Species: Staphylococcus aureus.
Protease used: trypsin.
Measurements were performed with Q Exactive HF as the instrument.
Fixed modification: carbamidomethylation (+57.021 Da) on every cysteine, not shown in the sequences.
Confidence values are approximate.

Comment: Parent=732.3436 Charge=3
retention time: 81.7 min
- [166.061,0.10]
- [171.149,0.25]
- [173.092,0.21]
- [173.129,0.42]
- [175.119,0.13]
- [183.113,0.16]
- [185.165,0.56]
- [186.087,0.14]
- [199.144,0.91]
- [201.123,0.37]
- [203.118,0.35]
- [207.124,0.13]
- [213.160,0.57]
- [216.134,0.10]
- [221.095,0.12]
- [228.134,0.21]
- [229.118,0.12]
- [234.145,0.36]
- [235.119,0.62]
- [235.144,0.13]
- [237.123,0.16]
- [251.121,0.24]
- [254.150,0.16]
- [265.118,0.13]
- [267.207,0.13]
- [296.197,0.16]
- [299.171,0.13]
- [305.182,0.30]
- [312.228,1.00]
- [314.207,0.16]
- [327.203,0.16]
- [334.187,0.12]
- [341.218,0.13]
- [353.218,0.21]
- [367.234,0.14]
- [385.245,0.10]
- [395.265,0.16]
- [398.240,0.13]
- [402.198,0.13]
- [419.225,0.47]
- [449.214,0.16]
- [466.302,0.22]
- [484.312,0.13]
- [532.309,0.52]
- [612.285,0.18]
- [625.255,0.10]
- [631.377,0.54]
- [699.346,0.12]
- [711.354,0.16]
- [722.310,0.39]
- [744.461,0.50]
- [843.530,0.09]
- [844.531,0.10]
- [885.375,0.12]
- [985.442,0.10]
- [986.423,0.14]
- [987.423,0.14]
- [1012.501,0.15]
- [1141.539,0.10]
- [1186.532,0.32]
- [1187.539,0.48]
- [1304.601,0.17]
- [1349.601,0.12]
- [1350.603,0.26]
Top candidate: FMEPGTEVYEGMIVGEHNR
ID confidence: 75%
Marked peaks:
y_1+	175.12
a_2+	251.12
y_5+	612.29
y_6+	711.35
y_9+	1012.50
y_10+	1141.54
y_11+	1304.60